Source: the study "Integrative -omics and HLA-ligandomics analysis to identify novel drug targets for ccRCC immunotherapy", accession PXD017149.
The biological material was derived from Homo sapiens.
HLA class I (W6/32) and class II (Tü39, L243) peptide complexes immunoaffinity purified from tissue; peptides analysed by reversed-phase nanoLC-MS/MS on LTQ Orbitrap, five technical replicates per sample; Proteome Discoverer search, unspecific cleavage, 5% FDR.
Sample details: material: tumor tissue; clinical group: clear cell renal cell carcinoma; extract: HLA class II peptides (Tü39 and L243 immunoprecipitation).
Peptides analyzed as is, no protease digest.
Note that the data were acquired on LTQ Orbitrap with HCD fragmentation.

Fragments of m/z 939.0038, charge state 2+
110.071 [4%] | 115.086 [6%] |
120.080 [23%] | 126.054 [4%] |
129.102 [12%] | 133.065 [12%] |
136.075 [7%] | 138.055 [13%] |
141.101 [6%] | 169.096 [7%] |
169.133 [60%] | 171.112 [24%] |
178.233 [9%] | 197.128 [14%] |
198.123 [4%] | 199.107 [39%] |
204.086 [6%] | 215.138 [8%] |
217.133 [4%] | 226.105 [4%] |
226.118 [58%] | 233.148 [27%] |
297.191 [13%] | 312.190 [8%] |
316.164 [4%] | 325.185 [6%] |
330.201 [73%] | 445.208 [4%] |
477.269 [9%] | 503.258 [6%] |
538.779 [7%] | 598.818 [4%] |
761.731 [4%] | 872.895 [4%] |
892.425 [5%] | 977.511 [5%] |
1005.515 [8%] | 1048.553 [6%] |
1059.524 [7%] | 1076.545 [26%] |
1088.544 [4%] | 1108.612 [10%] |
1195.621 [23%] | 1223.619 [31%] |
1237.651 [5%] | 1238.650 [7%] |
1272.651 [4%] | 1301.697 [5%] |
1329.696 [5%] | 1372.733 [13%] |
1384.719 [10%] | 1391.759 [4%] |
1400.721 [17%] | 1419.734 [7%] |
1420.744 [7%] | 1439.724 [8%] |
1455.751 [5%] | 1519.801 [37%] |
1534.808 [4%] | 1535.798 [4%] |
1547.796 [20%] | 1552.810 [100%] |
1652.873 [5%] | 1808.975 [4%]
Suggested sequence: GAPVPAFEGRSFLAFPTL
Certainty: almost certain
Close rivals: none in contention
Modifications: none; Share of listed intensity explained: 71%; Bond coverage: 10 of 17; Source protein: Agrin (AGRN, O00468); Position in protein: 1371-1388; Protein's organism: Homo sapiens; Measured neutral mass: 1875.993 Da; Order not shown by the fragments: G1-P3, G9-L13, T17-L18
Peak annotations:
110.071 [4%] (?) | 115.086 [6%] (?) |
120.080 [23%] (immonium F) | 126.054 [4%] (?) |
129.102 [12%] (?) | 133.065 [12%] (?) |
136.075 [7%] (?) | 138.055 [13%] (?) |
141.101 [6%] (internal AP-CO) | 169.096 [7%] (internal AP) |
169.133 [60%] (internal PV-CO) | 171.112 [24%] (internal PT-CO) |
178.233 [9%] (?) | 197.128 [14%] (internal PV) |
198.123 [4%] (a3+) | 199.107 [39%] (internal PT) |
204.086 [6%] (?) | 215.138 [8%] (y2-H2O+) |
217.133 [4%] (?) | 226.105 [4%] (?) |
226.118 [58%] (b3+) | 233.148 [27%] (y2+) |
297.191 [13%] (a4+) | 312.190 [8%] (y3-H2O+) |
316.164 [4%] (internal PAF) | 325.185 [6%] (b4+) |
330.201 [73%] (y3+) | 445.208 [4%] (internal PAFE) |
477.269 [9%] (y4+) | 503.258 [6%] (?) |
538.779 [7%] (?) | 598.818 [4%] (?) |
761.731 [4%] (?) | 872.895 [4%] (?) |
892.425 [5%] (?) | 977.511 [5%] (?) |
1005.515 [8%] (?) | 1048.553 [6%] (?) |
1059.524 [7%] (?) | 1076.545 [26%] (?) |
1088.544 [4%] (?) | 1108.612 [10%] (y10+) |
1195.621 [23%] (?) | 1223.619 [31%] (?) |
1237.651 [5%] (y11+) | 1238.650 [7%] (y11+ M+1) |
1272.651 [4%] (?) | 1301.697 [5%] (a13+) |
1329.696 [5%] (b13+) | 1372.733 [13%] (a14+) |
1384.719 [10%] (y12+) | 1391.759 [4%] (?) |
1400.721 [17%] (b14+) | 1419.734 [7%] (?) |
1420.744 [7%] (?) | 1439.724 [8%] (?) |
1455.751 [5%] (y13+) | 1519.801 [37%] (a15+) |
1534.808 [4%] (y14-H2O+) | 1535.798 [4%] (y14-H2O+ M+1) |
1547.796 [20%] (b15+) | 1552.810 [100%] (y14+) |
1652.873 [5%] (?) | 1808.975 [4%] (?)